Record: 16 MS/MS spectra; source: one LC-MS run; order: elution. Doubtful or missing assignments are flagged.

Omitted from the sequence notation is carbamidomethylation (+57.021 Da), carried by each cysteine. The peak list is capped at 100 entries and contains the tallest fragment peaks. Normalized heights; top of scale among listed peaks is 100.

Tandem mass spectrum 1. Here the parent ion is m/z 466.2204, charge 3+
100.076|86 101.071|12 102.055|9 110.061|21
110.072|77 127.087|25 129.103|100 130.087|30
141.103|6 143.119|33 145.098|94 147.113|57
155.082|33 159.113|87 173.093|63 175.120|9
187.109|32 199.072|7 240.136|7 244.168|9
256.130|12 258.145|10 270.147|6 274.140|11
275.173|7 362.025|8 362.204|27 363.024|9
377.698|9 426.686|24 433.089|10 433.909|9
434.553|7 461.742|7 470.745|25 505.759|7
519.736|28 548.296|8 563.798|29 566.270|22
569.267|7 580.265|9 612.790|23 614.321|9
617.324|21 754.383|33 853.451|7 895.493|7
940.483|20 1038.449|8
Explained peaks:
* 101.071 = imm(Q)
* 110.072 = imm(H)
* 129.103 = y1-H2O
* 130.087 = y1-NH3
* 145.098 = a2
* 147.113 = y1
* 155.082 = b2-H2O
* 159.113 = internal SV-CO
* 173.093 = b2
* 187.109 = internal SV
* 256.130 = internal SVS-H2O
* 258.145 = y2-NH3
* 274.140 = internal SVS
* 275.173 = y2
* 362.204 = y3
* 377.698 = y7-H3PO4^2+
* 426.686 = y7^2+
* 470.745 = y9-H3PO4^2+
* 519.736 = y9^2+
* 563.798 = y11-H3PO4^2+
* 569.267 = y10^2+
* 612.790 = y11^2+
* 614.321 = y12-H3PO4^2+
* 617.324 = y6-H3PO4
* 754.383 = y7-H3PO4
* 853.451 = y8-H3PO4
* 940.483 = y9-H3PO4
Rank 1: ATSVSVHS[+79.9663]SVSQK, probability 70%; else ATSVSVHSS[+79.9663]VSQK, probability 25%
These differ only in where the modification sits.
From protein: ZM domain-containing protein (hpo-34, K8FDY0)
Protein positions: 95-107
Measured neutral mass: 1395.639 Da

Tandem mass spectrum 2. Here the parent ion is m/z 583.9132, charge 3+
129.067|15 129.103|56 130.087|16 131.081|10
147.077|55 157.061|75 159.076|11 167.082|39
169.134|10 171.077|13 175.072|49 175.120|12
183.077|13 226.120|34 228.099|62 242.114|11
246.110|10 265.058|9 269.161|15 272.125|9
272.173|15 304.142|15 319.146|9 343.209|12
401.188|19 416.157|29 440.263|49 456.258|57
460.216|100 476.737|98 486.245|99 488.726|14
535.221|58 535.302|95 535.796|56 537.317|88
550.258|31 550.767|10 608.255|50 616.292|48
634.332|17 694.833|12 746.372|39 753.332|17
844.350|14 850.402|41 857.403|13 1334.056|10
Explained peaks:
* 147.077 = a2
* 157.061 = b2-H2O
* 175.072 = b2
* 175.120 = y1
* 228.099 = b3-H2O
* 246.110 = b3
* 272.173 = y2
* 456.258 = y4
* 460.216 = y8-H3PO4^2+
* 608.255 = y10^2+
* 616.292 = y5
* 850.402 = y7
Rank 1: SSASTTPTS[+79.9663]PHCPSPR, probability 98%
Mods: phosphorylation on S9
Precursor error: -0.7 ppm
Matched intensity: 35%
From protein: Raf homolog serine/threonine-protein kinase (lin-45, Q07292)
Protein positions: 9-24
Measured neutral mass: 1748.718 Da

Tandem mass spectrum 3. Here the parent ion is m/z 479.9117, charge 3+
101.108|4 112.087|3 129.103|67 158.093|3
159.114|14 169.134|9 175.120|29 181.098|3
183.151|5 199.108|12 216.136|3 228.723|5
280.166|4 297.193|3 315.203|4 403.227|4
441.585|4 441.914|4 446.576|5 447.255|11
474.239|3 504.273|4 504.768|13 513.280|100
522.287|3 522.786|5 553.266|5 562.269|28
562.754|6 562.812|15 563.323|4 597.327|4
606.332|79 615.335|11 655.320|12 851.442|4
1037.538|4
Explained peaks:
* 101.108 = a1
* 112.087 = imm(R-NH3)
* 158.093 = y1-NH3
* 175.120 = y1
* 199.108 = b2-NH3
* 216.136 = b2
* 297.193 = b3-H2O
* 315.203 = b3
* 403.227 = y3
* 447.255 = prec-H3PO4^3+
* 474.239 = prec-NH3^3+
* 513.280 = y9-H3PO4^2+
* 553.266 = y9-H2O^2+
* 562.269 = y9^2+
* 562.812 = y10-H3PO4^2+
* 606.332 = y11-H3PO4^2+
* 655.320 = y11^2+
Rank 1: KSVPVSRNS[+79.9663]LDR, probability 55%; else KSVPVS[+79.9663]RNSLDR, probability 35%
These differ only in where the modification sits.
From protein: MIF4G domain-containing protein (ifg-1, A0A486WX07)
Protein positions: 807-818
Measured neutral mass: 1436.713 Da

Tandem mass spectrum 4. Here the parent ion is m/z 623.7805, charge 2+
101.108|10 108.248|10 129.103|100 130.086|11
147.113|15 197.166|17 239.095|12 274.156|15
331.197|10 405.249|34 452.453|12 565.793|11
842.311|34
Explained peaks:
* 101.108 = a1
* 129.103 = y1-H2O
* 130.086 = y1-NH3
* 147.113 = y1
* 274.156 = b2-H2O
* 331.197 = y3
* 405.249 = b3
* 842.311 = y7
Rank 1: KYIPCSS[+79.9663]PSK, probability 70%; else KYIPCS[+79.9663]SPSK, probability 20%
These differ only in where the modification sits.
From protein: HAP1 N-terminal domain-containing protein (trak-1, P91503)
Protein positions: 386-395
Measured neutral mass: 1245.546 Da

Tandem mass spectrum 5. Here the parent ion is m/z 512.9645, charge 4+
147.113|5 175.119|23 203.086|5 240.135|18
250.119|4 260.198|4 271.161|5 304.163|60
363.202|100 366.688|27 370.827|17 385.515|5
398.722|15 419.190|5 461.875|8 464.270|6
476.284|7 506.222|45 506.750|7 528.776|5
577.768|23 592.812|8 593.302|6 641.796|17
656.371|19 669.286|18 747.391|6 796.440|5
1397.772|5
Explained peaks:
* 175.119 = y1
* 304.163 = y2
* 419.190 = y3
* 506.222 = y4
* 577.768 = b10-H3PO4^2+
* 641.796 = b11-H3PO4^2+
* 669.286 = y5
Rank 1: GSRHS[+79.9663]RS[+79.9663]PINQYSDER, probability 40%; else GS[+79.9663]RHSRS[+79.9663]PINQYSDER, probability 40%; else GS[+79.9663]RHS[+79.9663]RSPINQYSDER, probability 10%
These differ only in where the modification sits.
From protein: SET domain-containing protein (B0001.8, K8ESC8)
Protein positions: 213-228
Measured neutral mass: 2047.829 Da

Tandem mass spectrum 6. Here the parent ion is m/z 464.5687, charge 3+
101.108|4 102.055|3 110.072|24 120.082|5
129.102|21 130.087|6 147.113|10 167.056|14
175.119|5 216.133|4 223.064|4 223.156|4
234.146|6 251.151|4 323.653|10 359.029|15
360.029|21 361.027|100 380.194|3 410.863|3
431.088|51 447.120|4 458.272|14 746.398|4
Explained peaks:
* 101.108 = imm(K)
* 102.055 = imm(E)
* 110.072 = imm(H)
* 129.102 = y1-H2O
* 130.087 = y1-NH3
* 147.113 = y1
* 216.133 = y2-H2O
* 223.156 = a2
* 234.146 = y2
* 251.151 = b2
* 323.653 = b5^2+
* 380.194 = b3
Rank 1: HIEEHLVQGDSK, probability 90%
Mods: none
Precursor error: +0.1 ppm
Matched intensity: 29%
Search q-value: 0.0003
From protein: Acetoacetyl-CoA synthetase (sur-5, Q21166)
Protein positions: 340-351
Measured neutral mass: 1390.684 Da

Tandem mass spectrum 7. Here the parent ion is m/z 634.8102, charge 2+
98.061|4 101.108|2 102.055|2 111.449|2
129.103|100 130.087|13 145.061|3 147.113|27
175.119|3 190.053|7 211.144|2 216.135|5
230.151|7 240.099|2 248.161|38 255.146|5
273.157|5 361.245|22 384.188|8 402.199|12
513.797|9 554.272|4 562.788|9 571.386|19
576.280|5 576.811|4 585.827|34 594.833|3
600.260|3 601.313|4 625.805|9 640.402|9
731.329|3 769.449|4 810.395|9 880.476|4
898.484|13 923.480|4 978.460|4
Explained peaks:
* 101.108 = imm(K)
* 102.055 = imm(E)
* 129.103 = y1-H2O
* 130.087 = y1-NH3
* 145.061 = b2
* 147.113 = y1
* 211.144 = internal PI
* 216.135 = internal SK
* 230.151 = y2-H2O
* 248.161 = y2
* 255.146 = b3-H2O
* 273.157 = b3
* 361.245 = y3
* 384.188 = b4-H2O
* 402.199 = b4
* 513.797 = y9-H3PO4^2+
* 554.272 = y9-NH3^2+
* 562.788 = y9^2+
* 571.386 = y5
* 585.827 = prec-H3PO4^2+
* 600.260 = b6-H3PO4
* 625.805 = prec-H2O^2+
* 640.402 = y6-H3PO4
* 769.449 = y7-H3PO4
* 810.395 = b8-H3PO4
* 898.484 = y8-H3PO4
* 923.480 = b9-H3PO4
* 978.460 = y8-H2O
Rank 1: GSKEES[+79.9663]PILTK, probability 99%
Mods: phosphorylation on S6
Precursor error: -0.2 ppm
Matched intensity: 90%
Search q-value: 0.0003
From protein: CUB domain-containing protein (CELE_T28D6.5, I2HAF0)
Protein positions: 457-467
Measured neutral mass: 1267.606 Da

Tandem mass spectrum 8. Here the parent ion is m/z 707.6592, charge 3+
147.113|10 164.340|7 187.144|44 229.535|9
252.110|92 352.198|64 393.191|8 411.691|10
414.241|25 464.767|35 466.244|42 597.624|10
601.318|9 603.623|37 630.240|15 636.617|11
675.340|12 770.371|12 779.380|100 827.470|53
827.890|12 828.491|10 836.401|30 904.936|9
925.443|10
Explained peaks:
* 147.113 = y1
* 187.144 = a2
* 252.110 = internal HN
* 352.198 = b3
* 411.691 = b8^2+
* 414.241 = y8-H3PO4^2+
* 464.767 = y9-H3PO4^2+
* 466.244 = b4
* 601.318 = y12-H3PO4^2+
* 779.380 = y16-H3PO4^2+
* 827.470 = y8-H3PO4
* 836.401 = y17-H3PO4^2+
* 904.936 = y18-H3PO4^2+
Rank 1: TIHNPGSDASDTPTSRGS[+79.9663]IK, probability 40%; else TIHNPGSDASDTPTS[+79.9663]RGSIK, probability 30%; else TIHNPGSDASDTPT[+79.9663]SRGSIK, probability 20%
These differ only in where the modification sits.
From protein: MAP kinase-activating death domain protein (aex-3, O02626)
Protein positions: 674-693
Measured neutral mass: 2119.956 Da

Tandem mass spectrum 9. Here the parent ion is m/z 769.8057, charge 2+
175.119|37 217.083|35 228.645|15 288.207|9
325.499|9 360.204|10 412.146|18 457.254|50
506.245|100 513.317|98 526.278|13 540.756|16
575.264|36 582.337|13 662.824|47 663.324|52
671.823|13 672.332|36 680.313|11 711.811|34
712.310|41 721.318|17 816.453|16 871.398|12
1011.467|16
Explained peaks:
* 175.119 = y1
* 217.083 = b2
* 288.207 = y2
* 360.204 = y6-H3PO4^2+
* 457.254 = y8-H3PO4^2+
* 506.245 = y8^2+
* 513.317 = y4
* 540.756 = y9-H3PO4^2+
* 582.337 = y5-H3PO4
* 680.313 = y5
* 816.453 = y7-H3PO4
* 1011.467 = y8
Rank 1: TDGSS[+79.9663]PPHS[+79.9663]PQLR, probability 95%
Mods: phosphorylation on S5 and phosphorylation on S9
Precursor error: +0.3 ppm
Matched intensity: 54%
From protein: Phosphofurin acidic cluster sorting protein 2 (pacs-1, Q95QA3)
Protein positions: 631-643
Measured neutral mass: 1537.597 Da

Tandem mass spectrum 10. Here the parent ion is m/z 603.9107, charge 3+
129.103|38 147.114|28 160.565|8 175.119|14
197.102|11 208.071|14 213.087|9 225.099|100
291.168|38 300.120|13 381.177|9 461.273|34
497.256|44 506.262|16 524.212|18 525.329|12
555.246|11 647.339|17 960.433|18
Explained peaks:
* 129.103 = y1-H2O
* 147.114 = y1
* 197.102 = a2
* 213.087 = internal PD
* 225.099 = b2
* 291.168 = y3
* 300.120 = internal PDS
* 461.273 = y5
* 524.212 = b5
* 647.339 = y7
* 960.433 = y10-H3PO4
Rank 1: SHPDSVEES[+79.9663]DGEGLGSK, probability 85%; else something else, probability 15%
Mods: phosphorylation on S9
Precursor error: +0.0 ppm
Matched intensity: 72%
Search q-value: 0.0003
From protein: AO13 ankyrin (unc-44, Q17343)
Protein positions: 2703-2719
Measured neutral mass: 1808.710 Da

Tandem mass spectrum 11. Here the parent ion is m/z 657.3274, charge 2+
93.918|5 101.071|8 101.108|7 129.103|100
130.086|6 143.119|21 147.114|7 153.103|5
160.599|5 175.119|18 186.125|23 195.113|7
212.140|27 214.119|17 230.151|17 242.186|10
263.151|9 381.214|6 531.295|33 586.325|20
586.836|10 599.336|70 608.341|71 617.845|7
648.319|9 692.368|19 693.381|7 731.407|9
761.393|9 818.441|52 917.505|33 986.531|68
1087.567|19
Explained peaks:
* 101.108 = a1
* 175.119 = y1
* 212.140 = b2-H2O
* 230.151 = b2
* 531.295 = y5
* 608.341 = prec-H3PO4^2+
* 648.319 = prec-H2O^2+
* 731.407 = y7
* 818.441 = y8
* 917.505 = y9
* 986.531 = y10-H3PO4
Rank 1: KTS[+79.9663]VSSLPTSAR, probability 98%
Mods: phosphorylation on S3
Precursor error: +1.1 ppm
Matched intensity: 47%
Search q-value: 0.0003
From protein: Protein unc-33 (unc-33, Q01630)
Protein positions: 86-97
Measured neutral mass: 1312.640 Da

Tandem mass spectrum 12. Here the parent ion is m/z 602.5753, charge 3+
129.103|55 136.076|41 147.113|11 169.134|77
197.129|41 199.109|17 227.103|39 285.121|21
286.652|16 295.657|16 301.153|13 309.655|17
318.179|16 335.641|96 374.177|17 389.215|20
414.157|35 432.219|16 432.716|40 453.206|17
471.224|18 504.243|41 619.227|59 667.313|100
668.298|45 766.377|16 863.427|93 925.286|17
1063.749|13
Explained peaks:
* 129.103 = y1-H2O
* 136.076 = imm(Y)
* 147.113 = y1
* 169.134 = internal PV-CO
* 197.129 = internal PV
* 199.109 = internal PE-CO
* 227.103 = internal PE
* 301.153 = y3-NH3
* 318.179 = y3
* 389.215 = y4
* 432.219 = y8^2+
* 504.243 = y5
* 619.227 = b5-H3PO4
* 667.313 = y6
* 766.377 = y7
* 863.427 = y8
* 925.286 = b7-H2O
Rank 1: ERS[+79.9663]PS[+79.9663]PEPVYDANGK, probability 99%
Mods: phosphorylation on S3 and phosphorylation on S5
Precursor error: -1.6 ppm
Matched intensity: 66%
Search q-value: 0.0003
From protein: Branchpoint-bridging protein (sfa-1, G5EF97)
Protein positions: 245-259
Measured neutral mass: 1804.704 Da

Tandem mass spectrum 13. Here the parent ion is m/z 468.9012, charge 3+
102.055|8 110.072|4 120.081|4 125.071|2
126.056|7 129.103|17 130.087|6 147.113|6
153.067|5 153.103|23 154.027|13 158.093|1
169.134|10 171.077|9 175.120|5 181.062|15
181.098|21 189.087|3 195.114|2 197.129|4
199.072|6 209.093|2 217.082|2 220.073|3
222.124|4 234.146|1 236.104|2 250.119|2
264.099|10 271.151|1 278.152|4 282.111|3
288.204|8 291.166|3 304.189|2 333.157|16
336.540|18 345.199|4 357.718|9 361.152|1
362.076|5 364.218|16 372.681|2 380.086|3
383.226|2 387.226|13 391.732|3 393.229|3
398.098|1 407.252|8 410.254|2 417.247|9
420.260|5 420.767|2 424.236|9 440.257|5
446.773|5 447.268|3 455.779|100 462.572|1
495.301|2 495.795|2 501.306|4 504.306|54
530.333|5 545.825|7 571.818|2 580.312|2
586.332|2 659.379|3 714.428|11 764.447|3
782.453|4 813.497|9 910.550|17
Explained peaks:
* 102.055 = a1
* 129.103 = y1-H2O
* 130.087 = y1-NH3
* 147.113 = y1
* 169.134 = internal PV-CO
* 189.087 = a2
* 195.114 = internal PP
* 197.129 = internal PV
* 199.072 = b2-H2O
* 217.082 = b2
* 234.146 = y2
* 291.166 = y3
* 336.540 = y10^3+
* 357.718 = y7^2+
* 380.086 = b3-H2O
* 387.226 = y4-NH3
* 398.098 = b3
* 407.252 = y8^2+
* 410.254 = internal PVGR
* 446.773 = y9-H2O^2+
* 447.268 = y9-NH3^2+
* 455.779 = y9^2+
* 495.301 = y10-H2O^2+
* 495.795 = y10-NH3^2+
* 501.306 = y5
* 504.306 = y10^2+
* 545.825 = y11-H3PO4^2+
* 714.428 = y7
* 813.497 = y8
* 910.550 = y9
Rank 1: EST[+79.9663]PPVGRPLGSK, probability 95%
Mods: phosphorylation on T3
Precursor error: +0.6 ppm
Matched intensity: 57%
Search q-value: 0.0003
From protein: RNA polymerase II subunit A C-terminal domain phosphatase (fcp-1, Q95QG8)
Protein positions: 446-458
Measured neutral mass: 1403.682 Da

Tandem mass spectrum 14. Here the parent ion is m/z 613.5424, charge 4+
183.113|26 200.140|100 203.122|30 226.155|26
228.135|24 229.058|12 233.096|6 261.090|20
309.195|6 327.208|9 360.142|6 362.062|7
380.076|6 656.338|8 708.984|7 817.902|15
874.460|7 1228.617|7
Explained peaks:
* 200.140 = a2
* 226.155 = internal PK
* 228.135 = b2
* 233.096 = internal ME-CO
* 261.090 = internal ME
* 309.195 = b3-H2O
* 327.208 = b3
* 360.142 = internal EET
* 656.338 = y11-H3PO4^2+
* 708.984 = y17^3+
* 817.902 = y13^2+
* 874.460 = y7
* 1228.617 = y10
Rank 1: NLVMEETPKT[+79.9663]PEQEKEQNVK, probability 85%; else NLVMEET[+79.9663]PKTPEQEKEQNVK, probability 5%
These differ only in where the modification sits.
Mods: phosphorylation on T10
Precursor error: +0.2 ppm
Matched intensity: 75%
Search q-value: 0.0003
From protein: HMG box domain-containing protein (swsn-3, Q9BL39)
Protein positions: 275-294
Measured neutral mass: 2450.140 Da

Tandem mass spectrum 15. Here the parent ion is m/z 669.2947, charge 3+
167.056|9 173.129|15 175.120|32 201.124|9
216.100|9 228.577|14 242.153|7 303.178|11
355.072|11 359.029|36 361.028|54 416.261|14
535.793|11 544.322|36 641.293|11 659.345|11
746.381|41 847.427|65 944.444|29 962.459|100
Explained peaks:
* 173.129 = internal SI-CO
* 175.120 = y1
* 201.124 = internal SI
* 216.100 = b2
* 242.153 = internal QI
* 303.178 = y2
* 416.261 = y3
* 544.322 = y4
* 659.345 = y5
* 746.381 = y6
* 847.427 = y7
* 944.444 = y8-H2O
* 962.459 = y8
Rank 1: TNS[+79.9663]SSSISSIDTSDQIQR, probability 20%; else TNSSSSIS[+79.9663]SIDTSDQIQR, probability 15%; else TNSSSS[+79.9663]ISSIDTSDQIQR, probability 15%; else TNSS[+79.9663]SSISSIDTSDQIQR, probability 15%; else something else, probability 35%
These differ only in where the modification sits.
Measured neutral mass: 2004.862 Da

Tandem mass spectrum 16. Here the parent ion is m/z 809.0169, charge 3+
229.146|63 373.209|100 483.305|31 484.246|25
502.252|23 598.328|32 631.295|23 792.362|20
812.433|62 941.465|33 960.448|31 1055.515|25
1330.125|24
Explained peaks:
* 373.209 = y3
* 483.305 = b4
* 484.246 = y4-H2O
* 502.252 = y4
* 598.328 = b5
* 631.295 = y5
* 812.433 = b7
* 941.465 = b8
* 960.448 = y8
* 1055.515 = b10
Rank 1: RNIVDVDEGGNS[+79.9663]ESELEEPEK, probability 90%; else RNIVDVDEGGNSES[+79.9663]ELEEPEK, probability 10%
These differ only in where the modification sits.
Mods: phosphorylation on S12
Precursor error: -1.7 ppm
Matched intensity: 78%
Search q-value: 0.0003
From protein: Importin subunit alpha-2 (ima-2, P91276)
Protein positions: 58-78
Measured neutral mass: 2424.029 Da

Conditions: Species sampled: Caenorhabditis elegans. Sample conditions: material: whole animals, neuronal proteins labelled by TurboID; genotype: pan-neuronal pkc-1(A160E) gain of function; pan-neuronal TurboID; time: young adult; extract: streptavidin-enriched proteins, phosphopeptides. The digestion used trypsin. Acquired on Q Exactive HF with HCD.